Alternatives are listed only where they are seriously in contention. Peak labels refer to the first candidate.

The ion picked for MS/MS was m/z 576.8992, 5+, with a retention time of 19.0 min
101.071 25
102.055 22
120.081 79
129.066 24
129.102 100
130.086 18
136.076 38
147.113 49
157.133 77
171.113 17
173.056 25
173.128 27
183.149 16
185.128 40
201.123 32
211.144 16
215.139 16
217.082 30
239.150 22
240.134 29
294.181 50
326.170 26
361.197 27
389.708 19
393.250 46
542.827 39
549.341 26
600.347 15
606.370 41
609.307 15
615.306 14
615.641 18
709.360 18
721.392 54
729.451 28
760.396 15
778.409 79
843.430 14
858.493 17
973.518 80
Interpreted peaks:
y1 +K: 147.113
y2 +F: 294.181
y3 +V: 393.250
y5 +GV: 549.341
y7 +N[Deamidated]G: 721.392
y7(2+): 361.197
y8 +G: 778.409
y8(2+): 389.708
y1-H2O: 129.102
y1-NH3: 130.086
y13-H2O(2+): 609.307
b2-H2O: 239.150
b2-NH3: 240.134
b2-H2O(2+): 120.081
a1: 101.071
int GA: 129.066
int LG: 171.113
int GN[Deamidated]: 173.056
int IS-CO: 173.128
int IS: 201.123
int SE: 217.082
immonium E: 102.055
Top candidate: QKVGELKDDDFEKISELGAGN[Deamidated]GGVVFK [90%]
Elemental formula: C127H202N32O44
Calculated mass: 2879.4553 Da
Matched intensity: 61%
Bond coverage: 6 of 26
From protein: Dual specificity mitogen-activated protein kinase kinase 1 (MAP2K1, Q02750)
Taxon: Homo sapiens
Precursor neutral mass: 2879.460 Da
Order not fixed by the main ion series: Q1-A19, N21-G22, G23-V24

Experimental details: The sample was prepared from Homo sapiens. The sample was digested using trypsin. How were the ions fragmented? By HCD.